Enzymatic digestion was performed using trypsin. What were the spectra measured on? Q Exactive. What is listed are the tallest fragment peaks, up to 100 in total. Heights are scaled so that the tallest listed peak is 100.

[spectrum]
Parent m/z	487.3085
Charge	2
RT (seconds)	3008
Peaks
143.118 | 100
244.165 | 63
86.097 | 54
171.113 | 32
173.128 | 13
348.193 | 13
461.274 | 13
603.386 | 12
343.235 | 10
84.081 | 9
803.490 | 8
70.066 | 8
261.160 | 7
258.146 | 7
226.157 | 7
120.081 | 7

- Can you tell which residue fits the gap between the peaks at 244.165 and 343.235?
  The interval measures 99.070 and matches valine (V), residue mass 99.068.

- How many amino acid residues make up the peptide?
  9 residues.

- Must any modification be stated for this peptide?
  No, none.

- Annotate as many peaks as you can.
  244.17 is y2 | 343.24 is y3 | 603.39 is y5 | 803.49 is y7 | 171.11 is b2 | 258.15 is b3 | 226.16 is y2-H2O | 143.12 is a2 | 261.16 is internal LF | 348.19 is internal SLF | 461.27 is internal LSLF | 70.07 is imm. P | 84.08 is imm. K-NH3 | 86.10 is imm. L/I | 120.08 is imm. F

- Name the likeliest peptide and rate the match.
  GLSLFLVPK
Confidence: very high